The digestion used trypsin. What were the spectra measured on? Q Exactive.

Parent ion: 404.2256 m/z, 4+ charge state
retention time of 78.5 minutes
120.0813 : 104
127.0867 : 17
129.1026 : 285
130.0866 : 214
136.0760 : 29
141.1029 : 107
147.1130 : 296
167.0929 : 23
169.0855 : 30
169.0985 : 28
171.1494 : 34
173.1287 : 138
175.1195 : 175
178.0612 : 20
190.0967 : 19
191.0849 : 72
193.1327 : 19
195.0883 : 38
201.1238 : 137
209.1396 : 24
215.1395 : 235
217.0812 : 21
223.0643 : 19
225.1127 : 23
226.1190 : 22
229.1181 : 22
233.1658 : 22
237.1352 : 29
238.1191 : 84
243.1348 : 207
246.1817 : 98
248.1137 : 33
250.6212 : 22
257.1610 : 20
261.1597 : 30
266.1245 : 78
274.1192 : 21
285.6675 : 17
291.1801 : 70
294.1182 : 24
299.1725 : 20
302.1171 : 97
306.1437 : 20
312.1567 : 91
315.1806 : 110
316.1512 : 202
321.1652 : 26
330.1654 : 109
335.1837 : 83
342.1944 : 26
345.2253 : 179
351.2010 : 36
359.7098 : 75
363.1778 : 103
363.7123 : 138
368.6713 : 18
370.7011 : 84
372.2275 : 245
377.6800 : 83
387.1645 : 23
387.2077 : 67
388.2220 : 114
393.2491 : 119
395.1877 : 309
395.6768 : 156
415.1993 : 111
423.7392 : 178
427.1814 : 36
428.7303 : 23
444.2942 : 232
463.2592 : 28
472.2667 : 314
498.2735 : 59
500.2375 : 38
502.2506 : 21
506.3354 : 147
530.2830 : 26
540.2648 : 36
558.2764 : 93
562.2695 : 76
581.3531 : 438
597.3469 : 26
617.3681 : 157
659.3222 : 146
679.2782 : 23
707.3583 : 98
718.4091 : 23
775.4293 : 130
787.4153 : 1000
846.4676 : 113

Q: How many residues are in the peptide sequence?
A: A total of 15 residues.

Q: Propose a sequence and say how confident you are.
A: LESLDIPAGHHVAVR
Est. probability: 99%
Alternatives: n/a

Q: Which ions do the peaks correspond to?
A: 175.1195 y1, 215.1395 a2, 226.1190 internal PAG, 243.1348 b2, 257.1610 y2-NH3, 266.1245 internal AGH, 291.1801 y5^2, 312.1567 b3-H2O, 315.1806 y9^3, 316.1512 internal SLD, 330.1654 b3, 345.2253 y3, 351.2010 y6-NH3^2, 359.7098 y6^2, 363.1778 internal PAGH, 388.2220 y7^2, 423.7392 y8^2, 444.2942 y4, 472.2667 y9^2, 500.2375 internal PAGHH, 530.2830 a5, 540.2648 b5-H2O, 558.2764 b5, 581.3531 y5, 718.4091 y6, 775.4293 y7, 846.4676 y8

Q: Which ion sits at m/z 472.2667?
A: For m/z 472.2667, the assignment is y9^2: the last 9 residues (PAGHHVAVR), charge 2+.